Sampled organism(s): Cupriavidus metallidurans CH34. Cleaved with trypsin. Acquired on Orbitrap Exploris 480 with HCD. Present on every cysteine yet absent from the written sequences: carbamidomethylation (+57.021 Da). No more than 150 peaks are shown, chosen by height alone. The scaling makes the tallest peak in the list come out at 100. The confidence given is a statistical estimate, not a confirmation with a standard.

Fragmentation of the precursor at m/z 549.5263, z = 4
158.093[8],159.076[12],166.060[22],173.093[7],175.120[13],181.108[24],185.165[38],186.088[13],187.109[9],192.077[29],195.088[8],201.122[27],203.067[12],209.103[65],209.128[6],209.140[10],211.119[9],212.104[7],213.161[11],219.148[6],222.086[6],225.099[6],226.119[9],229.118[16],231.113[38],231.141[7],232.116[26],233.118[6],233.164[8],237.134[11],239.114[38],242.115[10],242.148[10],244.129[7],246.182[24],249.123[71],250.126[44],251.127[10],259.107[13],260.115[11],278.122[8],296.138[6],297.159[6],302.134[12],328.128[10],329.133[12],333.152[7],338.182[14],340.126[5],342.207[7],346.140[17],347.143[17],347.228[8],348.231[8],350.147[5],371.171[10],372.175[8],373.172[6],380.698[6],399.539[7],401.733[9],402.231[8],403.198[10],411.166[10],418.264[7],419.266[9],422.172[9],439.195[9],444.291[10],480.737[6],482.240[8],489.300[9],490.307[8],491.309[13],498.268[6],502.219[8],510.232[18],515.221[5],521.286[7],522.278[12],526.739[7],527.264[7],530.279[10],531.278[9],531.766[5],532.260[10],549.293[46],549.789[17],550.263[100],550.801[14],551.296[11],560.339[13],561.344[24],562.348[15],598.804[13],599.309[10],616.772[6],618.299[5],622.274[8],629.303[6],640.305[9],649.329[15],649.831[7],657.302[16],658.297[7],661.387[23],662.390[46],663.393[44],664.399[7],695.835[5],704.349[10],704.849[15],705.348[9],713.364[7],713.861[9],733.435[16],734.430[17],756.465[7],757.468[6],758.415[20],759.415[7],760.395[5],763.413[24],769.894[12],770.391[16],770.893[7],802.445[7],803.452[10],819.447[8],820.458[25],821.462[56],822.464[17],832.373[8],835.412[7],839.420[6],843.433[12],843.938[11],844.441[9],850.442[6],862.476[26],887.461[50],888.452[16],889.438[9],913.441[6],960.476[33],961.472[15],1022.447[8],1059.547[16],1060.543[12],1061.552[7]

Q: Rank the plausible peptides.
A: AHSDVFIQTHVAENRDEVK
Chance of being right: 99%

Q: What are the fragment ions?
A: b2 = 209.103, y8 = 960.476, a2 = 181.108, y2 = 246.182, b5 = 510.232, b7 = 770.391, b6 = 657.302, y9 = 1059.547, y8 13C = 961.472, y11++ = 649.329, y12-NH3++ = 704.849, THV internal = 338.182, y10++ = 598.804, y14++ = 843.433, y13++ = 769.894, SDV internal = 302.134, y9 13C = 1060.543, y14++ 13C = 843.938, y10++ 13C = 599.309, y12-H2O++ = 704.349, b4 = 411.166, y9++ = 530.279, y12++ 13C = 713.861, y7 = 889.438, y14++ 13C2 = 844.441, HSDV internal = 439.195, y12-NH3++ 13C = 705.348, b3-H2O = 278.122, a5 = 482.240, y10+++ = 399.539, y12++ = 713.364, y9 13C2 = 1061.552, y11++ 13C = 649.831, y8++ = 480.737, a6 = 629.303, b3 = 296.138, y6++ = 380.698, y6 = 760.395, y18++++ = 531.766, HSD internal = 340.126, ENRD internal = 515.221
Likely also present: EFSATAAATVK, 2+, precursor 548.29. Ions: y3 = 347.228, y4 = 418.264, y5 = 489.300, y6 = 560.339, y7 = 661.387